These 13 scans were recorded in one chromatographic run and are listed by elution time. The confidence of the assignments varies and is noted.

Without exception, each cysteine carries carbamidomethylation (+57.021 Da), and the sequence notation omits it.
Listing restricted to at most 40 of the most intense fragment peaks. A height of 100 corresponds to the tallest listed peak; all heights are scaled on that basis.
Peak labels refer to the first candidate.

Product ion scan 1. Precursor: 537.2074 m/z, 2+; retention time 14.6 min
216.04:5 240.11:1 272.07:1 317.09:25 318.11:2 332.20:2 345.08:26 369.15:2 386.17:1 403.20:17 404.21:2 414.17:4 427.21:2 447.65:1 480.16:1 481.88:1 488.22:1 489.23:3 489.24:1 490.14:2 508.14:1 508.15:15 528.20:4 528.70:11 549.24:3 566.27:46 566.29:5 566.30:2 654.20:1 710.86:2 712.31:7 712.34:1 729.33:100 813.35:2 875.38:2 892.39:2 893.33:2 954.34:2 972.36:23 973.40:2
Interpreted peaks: 403.20 = y3, 566.27 = y4, 729.33 = y5, 972.36 = y6, 345.08 = b2, 508.15 = b3, 386.17 = y3-NH3, 549.24 = y4-NH3, 712.31 = y5-NH3, 490.14 = b3-H2O, 317.09 = a2, 488.22 = p-H3PO4²⁺, 528.20 = p-H2O²⁺
Top hit: TY(ph)YYNNR
Match confidence: confident
PTMs: phosphorylation on Y2
Error: -1.2 ppm
Share of listed intensity explained: 81%

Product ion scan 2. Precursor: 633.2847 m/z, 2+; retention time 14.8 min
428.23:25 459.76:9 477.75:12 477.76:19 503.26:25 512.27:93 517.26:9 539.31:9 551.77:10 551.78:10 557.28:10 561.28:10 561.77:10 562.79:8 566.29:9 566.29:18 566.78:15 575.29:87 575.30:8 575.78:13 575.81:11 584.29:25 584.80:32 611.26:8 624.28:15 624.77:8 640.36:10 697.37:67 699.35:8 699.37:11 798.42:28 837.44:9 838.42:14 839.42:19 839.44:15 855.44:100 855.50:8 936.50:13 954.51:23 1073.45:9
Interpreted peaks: 539.31 = y4, 640.36 = y5, 697.37 = y6, 798.42 = y7, 855.44 = y8, 428.23 = y8²⁺, 954.51 = y9, 477.76 = y9²⁺, 838.42 = y8-NH3, 936.50 = y9-H2O, 512.27 = y10-H3PO4²⁺, 1073.45 = b11-H2O, 584.29 = p-H3PO4²⁺, 624.28 = p-H2O²⁺, 624.77 = p-NH3²⁺, 584.80 = p-H3PO4²⁺ M+1
Top hit: GSS(ph)VGTGTNLHR
Match confidence: probable
Close rivals: GS(ph)SVGTGTNLHR, unlikely
PTMs: phosphorylation on S3
Error: -1.0 ppm
Share of listed intensity explained: 58%

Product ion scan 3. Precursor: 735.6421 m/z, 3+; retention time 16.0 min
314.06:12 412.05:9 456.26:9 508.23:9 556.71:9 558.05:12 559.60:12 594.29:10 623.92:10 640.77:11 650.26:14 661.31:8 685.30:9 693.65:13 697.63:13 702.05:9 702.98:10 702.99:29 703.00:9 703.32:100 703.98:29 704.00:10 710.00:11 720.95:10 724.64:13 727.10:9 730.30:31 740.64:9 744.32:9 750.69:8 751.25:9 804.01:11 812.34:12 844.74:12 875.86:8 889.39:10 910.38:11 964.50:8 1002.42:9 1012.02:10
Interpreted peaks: 1002.42 = y19²⁺, 697.63 = y20³⁺, 556.71 = b10²⁺, 456.26 = y4-H2O, 889.39 = y9-H2O, 640.77 = b12-H2O²⁺, 910.38 = b19-H3PO4²⁺, 702.99 = p-H3PO4³⁺
Top hit: NSS(ph)RDSGRGDSVSDSGSDALR
Match confidence: unlikely
Close rivals: NSSRDS(ph)GRGDSVSDSGSDALR, unlikely; NSSRDSGRGDSVSDSGS(ph)DALR, unlikely; NS(ph)SRDSGRGDSVSDSGSDALR, unlikely

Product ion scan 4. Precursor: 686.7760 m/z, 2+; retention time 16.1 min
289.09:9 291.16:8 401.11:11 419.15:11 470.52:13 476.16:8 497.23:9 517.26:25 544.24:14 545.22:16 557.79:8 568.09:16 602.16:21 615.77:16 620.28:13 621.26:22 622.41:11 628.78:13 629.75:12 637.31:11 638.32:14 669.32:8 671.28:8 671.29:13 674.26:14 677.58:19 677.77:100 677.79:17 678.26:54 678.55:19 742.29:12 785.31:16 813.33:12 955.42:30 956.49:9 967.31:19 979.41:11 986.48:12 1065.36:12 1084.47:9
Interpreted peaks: 291.16 = y3, 517.26 = y5, 785.31 = y7, 955.42 = y9, 1084.47 = y10, 289.09 = b2, 986.48 = y10-H3PO4, 401.11 = b3-NH3, 671.28 = b6-H2O, 1065.36 = b9-NH3, 677.77 = p-H2O²⁺, 678.26 = p-NH3²⁺
Top hit: QCEGITS(ph)PEGSK
Match confidence: likely
Close rivals: QCEGIT(ph)SPEGSK, unlikely

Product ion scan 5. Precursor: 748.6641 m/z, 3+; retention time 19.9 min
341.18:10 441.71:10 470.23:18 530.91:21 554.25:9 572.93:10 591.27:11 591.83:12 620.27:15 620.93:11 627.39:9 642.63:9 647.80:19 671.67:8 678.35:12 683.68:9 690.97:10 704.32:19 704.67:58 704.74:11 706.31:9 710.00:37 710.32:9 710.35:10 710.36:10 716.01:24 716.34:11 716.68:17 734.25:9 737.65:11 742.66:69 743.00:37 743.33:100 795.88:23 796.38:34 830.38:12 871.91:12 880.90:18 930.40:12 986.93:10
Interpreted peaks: 647.80 = y10²⁺, 795.88 = y13²⁺, 830.38 = y14-H3PO4²⁺, 880.90 = y15-H3PO4²⁺, 470.23 = b5-NH3, 716.01 = p-H3PO4³⁺, 742.66 = p-H2O³⁺, 743.00 = p-NH3³⁺, 796.38 = y13²⁺ M+1
Top hit: QGSITS(ph)PQANEQSVT(ph)PQRR
Match confidence: unlikely
Close rivals: QGSITS(ph)PQANEQS(ph)VTPQRR, unlikely

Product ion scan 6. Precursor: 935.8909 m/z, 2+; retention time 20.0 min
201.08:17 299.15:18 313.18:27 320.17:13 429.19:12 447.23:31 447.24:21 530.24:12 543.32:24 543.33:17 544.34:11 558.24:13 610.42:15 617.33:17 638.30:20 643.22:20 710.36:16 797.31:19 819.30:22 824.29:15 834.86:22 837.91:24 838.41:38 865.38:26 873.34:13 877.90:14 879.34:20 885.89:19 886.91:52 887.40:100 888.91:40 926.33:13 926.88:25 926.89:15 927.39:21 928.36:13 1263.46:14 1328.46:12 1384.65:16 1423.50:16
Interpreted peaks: 543.32 = y5, 819.30 = b7, 1328.46 = b12, 643.22 = b5-H2O, 886.91 = p-H3PO4²⁺, 926.89 = p-H2O²⁺, 927.39 = p-NH3²⁺, 887.40 = p-H3PO4²⁺ M+1
Top hit: RY(ph)SSSGTPSSAS(ph)PALSR
Match confidence: unlikely
Close rivals: RY(ph)SSSGTPS(ph)SASPALSR, unlikely; RY(ph)SSSGTPSS(ph)ASPALSR, unlikely

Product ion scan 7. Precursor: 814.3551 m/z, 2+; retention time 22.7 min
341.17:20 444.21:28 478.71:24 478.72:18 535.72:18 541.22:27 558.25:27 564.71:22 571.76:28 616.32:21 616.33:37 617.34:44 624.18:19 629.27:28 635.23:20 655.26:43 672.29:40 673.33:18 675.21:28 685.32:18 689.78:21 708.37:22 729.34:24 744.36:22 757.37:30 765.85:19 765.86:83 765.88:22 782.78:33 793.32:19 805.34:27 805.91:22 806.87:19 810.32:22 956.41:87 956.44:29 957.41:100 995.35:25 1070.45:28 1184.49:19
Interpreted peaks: 616.33 = y6, 956.41 = y8, 478.71 = y8²⁺, 1070.45 = y9, 535.72 = y9²⁺, 1184.49 = y10, 444.21 = b5, 558.25 = b6, 672.29 = b7, 541.22 = b6-NH3, 655.26 = b7-NH3, 995.35 = b9-NH3, 805.34 = p-H2O²⁺, 957.41 = y8 M+1
Top hit: DGSLANNPY(ph)PGDVTK
Match confidence: probable
PTMs: phosphorylation on Y9
Error: +1.8 ppm
Share of listed intensity explained: 44%

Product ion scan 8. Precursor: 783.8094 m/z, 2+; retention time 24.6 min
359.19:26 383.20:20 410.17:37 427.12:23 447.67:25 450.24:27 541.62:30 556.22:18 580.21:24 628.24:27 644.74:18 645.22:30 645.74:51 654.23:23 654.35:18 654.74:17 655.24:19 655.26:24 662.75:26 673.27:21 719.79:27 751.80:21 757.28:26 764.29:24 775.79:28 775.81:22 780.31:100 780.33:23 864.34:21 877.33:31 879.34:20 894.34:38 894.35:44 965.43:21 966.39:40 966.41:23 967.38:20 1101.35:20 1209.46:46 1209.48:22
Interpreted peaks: 450.24 = y3, 780.31 = y5, 894.35 = y6, 1209.46 = y9, 662.75 = y10²⁺, 673.27 = b6, 877.33 = y6-NH3, 654.23 = y10-NH3²⁺, 655.26 = b6-H2O
Top hit: EIDDEANSY(ph)FQR
Match confidence: probable
PTMs: phosphorylation on Y9
Error: +0.5 ppm
Share of listed intensity explained: 30%

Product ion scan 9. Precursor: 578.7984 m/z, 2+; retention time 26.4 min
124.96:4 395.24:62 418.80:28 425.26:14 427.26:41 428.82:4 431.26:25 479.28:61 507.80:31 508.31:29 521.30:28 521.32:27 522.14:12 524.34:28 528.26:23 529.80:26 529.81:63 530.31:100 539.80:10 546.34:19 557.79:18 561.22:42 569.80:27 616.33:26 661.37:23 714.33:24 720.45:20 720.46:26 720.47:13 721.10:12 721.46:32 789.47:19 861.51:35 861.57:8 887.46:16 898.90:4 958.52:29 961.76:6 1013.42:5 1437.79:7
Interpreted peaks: 425.26 = y3, 524.34 = y4, 720.45 = y6, 887.46 = y7, 789.47 = y7-H3PO4, 395.24 = y7-H3PO4²⁺, 479.28 = y9-H3PO4²⁺, 714.33 = b7-H2O, 529.81 = p-H3PO4²⁺, 569.80 = p-H2O²⁺, 546.34 = PVVHI internal
Top hit: TPAS(ph)PVVHIR
Match confidence: confident
PTMs: phosphorylation on S4
Error: +1.8 ppm
Share of listed intensity explained: 34%

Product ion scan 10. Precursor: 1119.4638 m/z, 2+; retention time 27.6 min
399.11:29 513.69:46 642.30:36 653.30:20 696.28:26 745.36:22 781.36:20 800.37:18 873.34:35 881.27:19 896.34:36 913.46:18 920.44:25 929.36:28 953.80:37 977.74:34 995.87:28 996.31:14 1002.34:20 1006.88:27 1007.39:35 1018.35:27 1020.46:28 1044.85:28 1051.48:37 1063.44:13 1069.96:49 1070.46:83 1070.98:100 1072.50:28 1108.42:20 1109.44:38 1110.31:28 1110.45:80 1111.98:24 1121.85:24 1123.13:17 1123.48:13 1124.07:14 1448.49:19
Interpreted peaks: 881.27 = y6, 996.31 = y7, 1006.88 = y17²⁺, 642.30 = b6, 800.37 = b8, 913.46 = b9, 696.28 = y5-H2O, 1070.46 = p-H3PO4²⁺, 1110.45 = p-H2O²⁺
Top hit: KPAESETGLSLEDS(ph)DCYEK
Match confidence: possible
Close rivals: KPAESETGLSLEDSDCY(ph)EK, unlikely; KPAESETGLS(ph)LEDSDCYEK, unlikely

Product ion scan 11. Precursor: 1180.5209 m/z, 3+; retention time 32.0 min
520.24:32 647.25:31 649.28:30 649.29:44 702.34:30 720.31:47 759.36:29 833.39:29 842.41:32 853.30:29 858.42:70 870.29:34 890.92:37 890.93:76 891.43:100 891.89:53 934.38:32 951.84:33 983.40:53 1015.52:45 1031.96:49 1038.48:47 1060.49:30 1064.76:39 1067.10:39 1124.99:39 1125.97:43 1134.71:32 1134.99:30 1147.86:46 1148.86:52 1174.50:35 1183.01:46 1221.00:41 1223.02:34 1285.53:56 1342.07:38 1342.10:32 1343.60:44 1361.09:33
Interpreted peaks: 520.24 = y4, 649.28 = y5, 720.31 = y6, 890.93 = y16²⁺, 1221.00 = y21²⁺, 759.36 = b8, 858.42 = b9, 833.39 = y15-H2O²⁺, 1342.10 = y24-H3PO4²⁺, 1147.86 = p-H3PO4³⁺, 891.43 = y16²⁺ M+1
Top hit: APVSSTESVIQSNT(ph)PT(ph)PPPSQPLNETAEEESR
Match confidence: unlikely
Close rivals: APVSSTESVIQSNT(ph)PTPPPS(ph)QPLNETAEEESR, unlikely; APVSSTESVIQSNTPT(ph)PPPS(ph)QPLNETAEEESR, unlikely; APVSSTESVIQSNT(ph)PTPPPSQPLNET(ph)AEEESR, unlikely

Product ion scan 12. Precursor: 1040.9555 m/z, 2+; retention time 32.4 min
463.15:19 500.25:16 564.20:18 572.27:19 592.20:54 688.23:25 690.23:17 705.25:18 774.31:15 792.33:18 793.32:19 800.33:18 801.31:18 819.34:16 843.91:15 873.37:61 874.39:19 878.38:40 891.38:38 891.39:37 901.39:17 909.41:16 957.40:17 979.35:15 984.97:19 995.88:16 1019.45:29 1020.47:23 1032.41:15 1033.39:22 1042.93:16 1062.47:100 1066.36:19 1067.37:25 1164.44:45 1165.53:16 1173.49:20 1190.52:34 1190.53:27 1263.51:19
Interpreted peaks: 878.38 = y6, 1062.47 = y8, 1190.52 = y9, 592.20 = b5, 792.33 = b7, 891.39 = b8, 1019.45 = b9, 1173.49 = y9-NH3, 901.39 = y15-H2O²⁺, 774.31 = b7-H2O, 873.37 = b8-H2O
Top hit: CTNSEVTVQPSPY(ph)LSYR
Match confidence: possible
Close rivals: CTNSEVTVQPSPYLSY(ph)R, unlikely; CTNSEVTVQPSPYLS(ph)YR, unlikely

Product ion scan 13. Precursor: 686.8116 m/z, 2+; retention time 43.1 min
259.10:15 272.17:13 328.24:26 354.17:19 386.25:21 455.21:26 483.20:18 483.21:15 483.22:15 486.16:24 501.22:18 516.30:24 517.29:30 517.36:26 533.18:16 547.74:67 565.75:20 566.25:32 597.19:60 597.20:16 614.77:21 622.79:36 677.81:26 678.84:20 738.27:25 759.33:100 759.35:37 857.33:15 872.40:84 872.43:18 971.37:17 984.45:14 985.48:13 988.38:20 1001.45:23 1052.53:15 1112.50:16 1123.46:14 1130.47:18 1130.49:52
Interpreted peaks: 272.17 = y2, 516.30 = y4, 759.33 = y5, 872.40 = y6, 1001.45 = y7, 1130.49 = y8, 565.75 = y8²⁺, 501.22 = b4, 857.33 = b6, 988.38 = b7, 354.17 = b3-H2O, 483.21 = b4-H2O, 677.81 = p-H2O²⁺
Top hit: ELEEIY(ph)MLPR
Match confidence: confident
PTMs: phosphorylation on Y6
Error: -4.3 ppm
Share of listed intensity explained: 40%

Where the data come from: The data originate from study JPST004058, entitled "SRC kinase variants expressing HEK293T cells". The sample analysed here came from Homo sapiens. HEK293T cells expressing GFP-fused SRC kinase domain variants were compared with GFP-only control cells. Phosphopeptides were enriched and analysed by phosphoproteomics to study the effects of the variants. Sample details: strain: HEK293T; material: cell lysate; extract: TiO2 phosphopeptide enrichment. The proteins were cleaved with trypsin.